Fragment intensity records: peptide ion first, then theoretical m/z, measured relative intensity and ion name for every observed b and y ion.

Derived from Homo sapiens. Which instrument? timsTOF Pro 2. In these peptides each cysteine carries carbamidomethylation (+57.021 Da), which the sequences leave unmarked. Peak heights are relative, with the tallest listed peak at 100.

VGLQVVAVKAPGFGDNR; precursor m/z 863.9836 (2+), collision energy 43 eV
BEGIN PEAKS
1) 398.2398 [100] [b4]
2) 762.3529 [63] [y7]
3) 289.1619 [63] [y2]
4) 1230.6589 [59] [y12]
5) 497.3082 [56] [b5]
6) 833.3900 [56] [y8]
7) 667.4138 [52] [b7]
8) 596.3766 [49] [b6]
9) 961.4850 [44] [y9]
10) 1131.5906 [37] [y11]
11) 1060.5535 [33] [y10]
12) 965.6143 [31] [b10]
END PEAKS

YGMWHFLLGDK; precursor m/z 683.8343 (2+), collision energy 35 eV
BEGIN PEAKS
1) 319.1612 [100] [y3]
2) 432.2453 [82] [y4]
3) 692.3978 [75] [y6]
4) 935.4233 [75] [b7]
5) 822.3392 [70] [b6]
6) 1105.5288 [69] [b9]
7) 829.4567 [69] [y7]
8) 545.3293 [65] [y5]
9) 1203.5979 [60] [y10]
10) 352.1326 [54] [b3]
11) 675.2708 [54] [b5]
12) 538.2119 [52] [b4]
13) 1220.5558 [38] [b10]
14) 1015.5359 [22] [y8]
15) 1048.5073 [17] [b8]
END PEAKS

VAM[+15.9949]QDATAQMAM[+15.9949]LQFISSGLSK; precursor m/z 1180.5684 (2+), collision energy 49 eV
BEGIN PEAKS
1) 966.5255 [100] [y9]
2) 1297.6820 [80] [y12]
3) 1394.6113 [67] [b13]
4) 1063.4547 [64] [b10]
5) 404.2504 [62] [y4]
6) 838.4669 [62] [y8]
7) 491.2824 [58] [y5]
8) 804.3557 [54] [b8]
9) 1134.4918 [54] [b11]
10) 1226.6449 [42] [y11]
11) 691.3985 [39] [y7]
END PEAKS

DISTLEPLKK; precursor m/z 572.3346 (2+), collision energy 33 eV
BEGIN PEAKS
1) 915.5510 [100] [y8]
2) 485.3446 [79] [y4]
3) 727.4713 [67] [y6]
4) 614.3872 [58] [y5]
5) 828.5189 [47] [y7]
6) 530.2820 [46] [b5]
7) 388.2918 [41] [y3]
8) 316.1503 [40] [b3]
9) 229.1183 [33] [b2]
10) 275.2078 [31] [y2]
11) 659.3246 [22] [b6]
12) 869.4615 [14] [b8]
END PEAKS

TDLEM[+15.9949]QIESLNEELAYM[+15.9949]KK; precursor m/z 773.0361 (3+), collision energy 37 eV
BEGIN PEAKS
1) 735.8609 [100] [y12++]
2) 994.4712 [75] [y16++]
3) 856.4322 [68] [y14++]
4) 792.4029 [58] [y13++]
5) 459.2086 [54] [b4]
6) 330.1660 [49] [b3]
7) 898.4703 [48] [y7]
8) 627.8235 [43] [y10++]
9) 1051.0132 [41] [y17++]
10) 929.9499 [39] [y15++]
11) 1141.5558 [39] [y9]
12) 1063.4612 [38] [b9]
13) 1108.5267 [37] [y18++]
14) 606.2440 [35] [b5]
15) 769.4277 [31] [y6]
16) 1470.7145 [30] [y12]
17) 1254.6399 [27] [y10]
18) 1341.6719 [20] [y11]
19) 385.2175 [13] [y6++]
20) 847.3866 [8] [b7]
21) 656.3436 [8] [y5]
END PEAKS

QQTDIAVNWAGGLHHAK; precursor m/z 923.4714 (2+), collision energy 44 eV
BEGIN PEAKS
1) 657.3203 [100] [b6]
2) 355.2088 [62] [y3]
3) 492.2677 [59] [y4]
4) 1260.6597 [59] [y12]
5) 756.3887 [56] [b7]
6) 719.3947 [54] [y7]
7) 790.4318 [44] [y8]
8) 1189.6226 [43] [y11]
9) 586.2831 [39] [b5]
10) 1056.5109 [39] [b9]
11) 1090.5541 [38] [y10]
12) 1354.6750 [33] [b13]
13) 976.5112 [29] [y9]
14) 473.1991 [26] [b4]
15) 1373.7437 [20] [y13]
16) 1491.7339 [20] [b14]
END PEAKS

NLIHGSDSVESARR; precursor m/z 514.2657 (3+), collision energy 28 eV
BEGIN PEAKS
1) 657.3315 [100] [y12++]
2) 600.7894 [98] [y11++]
3) 402.7198 [89] [y7++]
4) 503.7492 [71] [y9++]
5) 532.2599 [62] [y10++]
6) 737.3577 [62] [b7]
7) 1006.4912 [56] [y9]
8) 228.1343 [54] [b2]
9) 804.4323 [52] [y7]
10) 412.6985 [50] [b8++]
11) 713.8735 [32] [y13++]
12) 489.2892 [31] [y4]
13) 618.3318 [31] [y5]
14) 341.2183 [26] [b3]
15) 824.3897 [20] [b8]
16) 1063.5127 [9] [y10]
END PEAKS

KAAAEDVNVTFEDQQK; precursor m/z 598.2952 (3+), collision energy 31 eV
BEGIN PEAKS
1) 343.1794 [100] [b7++]
2) 799.3945 [90] [b8]
3) 647.2995 [83] [y5]
4) 999.5106 [81] [b10]
5) 895.4156 [78] [y7]
6) 275.1714 [76] [y2]
7) 471.2562 [63] [b5]
8) 586.2831 [63] [b6]
9) 685.3515 [56] [b7]
10) 794.3679 [53] [y6]
11) 518.2569 [29] [y4]
END PEAKS